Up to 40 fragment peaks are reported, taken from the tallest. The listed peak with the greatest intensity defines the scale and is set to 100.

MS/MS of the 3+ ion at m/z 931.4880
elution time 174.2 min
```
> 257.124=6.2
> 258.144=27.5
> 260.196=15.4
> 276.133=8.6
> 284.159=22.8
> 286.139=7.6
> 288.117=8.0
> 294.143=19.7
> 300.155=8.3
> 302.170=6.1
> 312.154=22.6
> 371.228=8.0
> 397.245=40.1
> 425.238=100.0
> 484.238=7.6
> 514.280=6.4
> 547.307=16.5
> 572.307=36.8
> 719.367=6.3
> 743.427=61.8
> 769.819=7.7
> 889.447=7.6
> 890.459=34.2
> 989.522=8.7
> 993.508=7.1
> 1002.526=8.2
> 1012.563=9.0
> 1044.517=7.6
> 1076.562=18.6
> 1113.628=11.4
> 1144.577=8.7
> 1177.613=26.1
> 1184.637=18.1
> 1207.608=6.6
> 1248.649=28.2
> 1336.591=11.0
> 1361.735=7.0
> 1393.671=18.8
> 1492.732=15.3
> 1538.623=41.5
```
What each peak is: 257.124 [internal-QQ], 260.196 [y2], 276.133 [internal-FQ], 284.159 [a3], 288.117 [internal-TAD], 294.143 [b3-H2O], 300.155 [internal-ADL], 312.154 [b3], 397.245 [a4], 425.238 [b4], 484.238 [internal-PVTAD], 547.307 [y5], 572.307 [b5], 719.367 [b6], 743.427 [y7], 890.459 [y8], 989.522 [y9], 1012.563 [y10-CH4SO], 1044.517 [b9-H2O], 1076.562 [y10], 1177.613 [y11], 1248.649 [y12], 1361.735 [y13]
Interpretation: (-17.03)-QTVLFFQNTLQQIATSVM(+15.99)PVTADLK
Assignment confidence: confident
Lower-ranked matches: none found
Formula: C126H202N30O39S | Mass error: -1.6 ppm | Intensity explained: 70% | Bonds covered: 13 of 24 | From protein: Exportin-1 (CRM1, P30822) | Position in protein: 274-298 | Measured neutral mass: 2791.442 Da

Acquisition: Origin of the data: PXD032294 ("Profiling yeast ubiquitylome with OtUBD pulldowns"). The specimen is from Saccharomyces cerevisiae. The sample: material: whole cell lysate, affinity pulldown eluate; medium: YPD; time: mid-exponential phase. Digestion: trypsin. The instrument in this experiment was Q Exactive.